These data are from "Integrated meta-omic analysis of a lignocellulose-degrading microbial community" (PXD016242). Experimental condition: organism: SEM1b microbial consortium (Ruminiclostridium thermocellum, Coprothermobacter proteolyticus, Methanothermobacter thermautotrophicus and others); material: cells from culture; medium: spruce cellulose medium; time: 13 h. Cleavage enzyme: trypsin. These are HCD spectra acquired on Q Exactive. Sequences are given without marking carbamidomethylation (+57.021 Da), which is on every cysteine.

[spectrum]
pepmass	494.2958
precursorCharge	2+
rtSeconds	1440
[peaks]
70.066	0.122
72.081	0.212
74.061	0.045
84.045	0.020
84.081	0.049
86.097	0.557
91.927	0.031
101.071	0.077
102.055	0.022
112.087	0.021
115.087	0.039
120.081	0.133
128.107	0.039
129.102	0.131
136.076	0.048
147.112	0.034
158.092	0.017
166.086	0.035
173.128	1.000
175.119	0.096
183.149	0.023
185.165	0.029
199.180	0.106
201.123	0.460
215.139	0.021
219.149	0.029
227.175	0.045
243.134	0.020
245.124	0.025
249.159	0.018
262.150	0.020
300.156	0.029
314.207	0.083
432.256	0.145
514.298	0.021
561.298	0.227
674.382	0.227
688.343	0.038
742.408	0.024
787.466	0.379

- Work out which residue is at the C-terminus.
  Arginine [R].

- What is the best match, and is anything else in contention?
  1. TVLLEGLSR, 0.99

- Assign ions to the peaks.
  173.128 a2, 86.097 L/I immonium, 201.123 b2, 787.466 y7, 561.298 y5, 674.382 y6, 72.081 V immonium, 432.256 y4, 199.180 internal-LL-CO, 175.119 y1, 314.207 b3, 227.175 internal-LL, 74.061 a1, 300.156 internal-LEG, 245.124 y2-NH3, 102.055 E immonium, 215.139 internal-LE-CO, 112.087 R-NH3 immonium, 243.134 internal-LE, 84.045 E-H2O immonium, 262.150 y2, 158.092 y1-NH3

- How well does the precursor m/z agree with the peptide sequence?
  The calculated value is m/z 494.2953, and the resulting error is +1.0 ppm.

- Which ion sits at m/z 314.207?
  The ion observed at m/z 314.207 is b3. It represents the first 3 residues (TVL), charge 1+.